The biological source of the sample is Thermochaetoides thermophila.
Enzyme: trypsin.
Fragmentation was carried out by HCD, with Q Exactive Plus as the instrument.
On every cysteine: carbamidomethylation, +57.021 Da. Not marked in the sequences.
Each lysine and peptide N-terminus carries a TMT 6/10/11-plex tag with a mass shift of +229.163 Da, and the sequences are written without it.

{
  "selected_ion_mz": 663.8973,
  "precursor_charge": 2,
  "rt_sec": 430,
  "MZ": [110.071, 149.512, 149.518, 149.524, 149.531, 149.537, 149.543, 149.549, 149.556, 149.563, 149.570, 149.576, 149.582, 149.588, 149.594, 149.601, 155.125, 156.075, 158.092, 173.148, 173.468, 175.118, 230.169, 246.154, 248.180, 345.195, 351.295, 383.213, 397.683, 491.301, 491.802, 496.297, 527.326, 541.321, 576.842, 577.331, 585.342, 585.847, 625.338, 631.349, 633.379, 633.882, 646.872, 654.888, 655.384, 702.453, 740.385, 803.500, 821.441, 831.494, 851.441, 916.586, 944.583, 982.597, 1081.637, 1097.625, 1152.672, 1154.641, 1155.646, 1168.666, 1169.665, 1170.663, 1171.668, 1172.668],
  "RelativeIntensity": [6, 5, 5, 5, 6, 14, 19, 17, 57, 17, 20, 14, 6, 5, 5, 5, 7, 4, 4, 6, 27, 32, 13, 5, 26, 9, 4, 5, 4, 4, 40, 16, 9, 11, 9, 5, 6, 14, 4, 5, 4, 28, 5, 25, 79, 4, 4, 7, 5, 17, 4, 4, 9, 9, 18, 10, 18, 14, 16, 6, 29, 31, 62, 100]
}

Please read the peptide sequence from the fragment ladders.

A neutral mass of 1325.780 Da follows from the precursor at m/z 663.8973 with charge 2+.

y ions read from the C-terminal end; the starting point is water plus a proton (19.018):
y1 175.118: +156.100 = R
y2 246.154: +71.036 = A
y3 383.213: +137.059 = H
y4 496.297: +113.084 = L/I
y5 625.338: +129.041 = E
y6 982.597: +357.259 = K(+229.16)
Subtract the last y ion from the whole peptide (MH+): 344.19 = D with the terminal +229.16

Series: b; read from: N-terminus; start: a proton (1.007):
b1 345.195: +344.188 = D with the terminal +229.16
b2 702.453: +357.258 = K(+229.16)
b3 831.494: +129.041 = E
b4 944.583: +113.089 = L/I
b5 1081.637: +137.054 = H
b6 1152.672: +71.035 = A
Between the last b ion and the whole peptide (MH+ - H2O): 156.10 = R

Peptide matched to the spectrum: DKELHAR, computed mass 1325.782 Da. The steps do not tell L from I, so the letters chosen there are not shown by the ladders.

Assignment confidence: very strong
Peak assignments:
prec-NH3++	655.384
y6++	491.802
y1	175.118
prec-H2O++	654.888
b6	1152.672
b5	1081.637
b3	831.494
y4	496.297
tag ion	230.169
b5++	541.321
b6++	576.842
y6	982.597
b4	944.583
b1	345.195
a3	803.500
immonium H	110.071
y3	383.213
y2	246.154
y5	625.338
a4	916.586
b2	702.453
y1-NH3	158.092